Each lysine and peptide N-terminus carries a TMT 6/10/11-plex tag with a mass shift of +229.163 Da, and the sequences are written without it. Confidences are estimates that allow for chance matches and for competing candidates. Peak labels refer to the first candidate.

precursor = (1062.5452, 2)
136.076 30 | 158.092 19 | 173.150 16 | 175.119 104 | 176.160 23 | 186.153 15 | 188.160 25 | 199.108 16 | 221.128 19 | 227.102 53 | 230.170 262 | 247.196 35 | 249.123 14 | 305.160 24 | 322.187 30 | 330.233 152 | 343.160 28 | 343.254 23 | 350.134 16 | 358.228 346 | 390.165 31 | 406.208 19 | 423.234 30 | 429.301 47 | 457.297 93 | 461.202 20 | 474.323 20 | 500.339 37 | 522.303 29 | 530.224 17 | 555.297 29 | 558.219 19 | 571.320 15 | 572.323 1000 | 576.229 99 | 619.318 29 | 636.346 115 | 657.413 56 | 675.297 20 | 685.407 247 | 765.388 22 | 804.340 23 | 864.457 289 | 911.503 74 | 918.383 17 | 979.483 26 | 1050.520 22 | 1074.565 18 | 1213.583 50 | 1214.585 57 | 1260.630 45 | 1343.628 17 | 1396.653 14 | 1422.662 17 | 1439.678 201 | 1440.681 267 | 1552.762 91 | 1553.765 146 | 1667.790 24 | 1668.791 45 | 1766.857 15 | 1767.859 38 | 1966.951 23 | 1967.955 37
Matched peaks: 175.12 -> y1 | 322.19 -> y2 | 423.23 -> y3 | 522.30 -> y4 | 636.35 -> y5 | 765.39 -> y6 | 864.46 -> y7 | 979.48 -> y8 | 1050.52 -> y9 | 1213.58 -> y10 | 1439.68 -> y12 | 1552.76 -> y13 | 1667.79 -> y14 | 1766.86 -> y15 | 358.23 -> b1 | 457.30 -> b2 | 572.32 -> b3 | 685.41 -> b4 | 911.50 -> b6 | 1074.57 -> b7 | 1260.63 -> b9 | 158.09 -> y1-NH3 | 305.16 -> y2-NH3 | 406.21 -> y3-NH3 | 619.32 -> y5-NH3 | 1422.66 -> y12-NH3 | 555.30 -> b3-NH3 | 330.23 -> a1 | 429.30 -> a2 | 657.41 -> a4 | 199.11 -> int. PE-CO | 221.13 -> int. TF-CO | 227.10 -> int. PE | 249.12 -> int. TF | 343.16 -> int. VEN | 350.13 -> int. YAD | 390.17 -> int. PEY | 461.20 -> int. PEYA | 576.23 -> int. PEYAD | 675.30 -> int. PEYADV | 136.08 -> imm. Y | 230.17 -> whole tag | 1214.59 -> y10 13C | 1440.68 -> y12 13C | 1553.77 -> y13 13C | 1668.79 -> y14 13C
Peptide candidates:
* QVDIPEYADVENVTFR (99%)
Calculated mass: 2123.0738 Da
Explained intensity: 91%
Backbone bonds with an ion: 14 of 15
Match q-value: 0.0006
From protein: Titin (sls, Q9I7U4)
Protein's organism: Drosophila melanogaster
Precursor neutral mass: 2123.076 Da
Order not shown by the fragments: P5-E6

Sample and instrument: Sampled organism(s): Drosophila melanogaster. Experimental condition: run type: fraction series; strain: w1118; material: thorax (skeletal muscle), male; mixed conditions: age 1 week and 8 weeks; fraction: 7. Proteins were digested with trypsin. Precursors were fragmented using HCD; instrument: Orbitrap Fusion.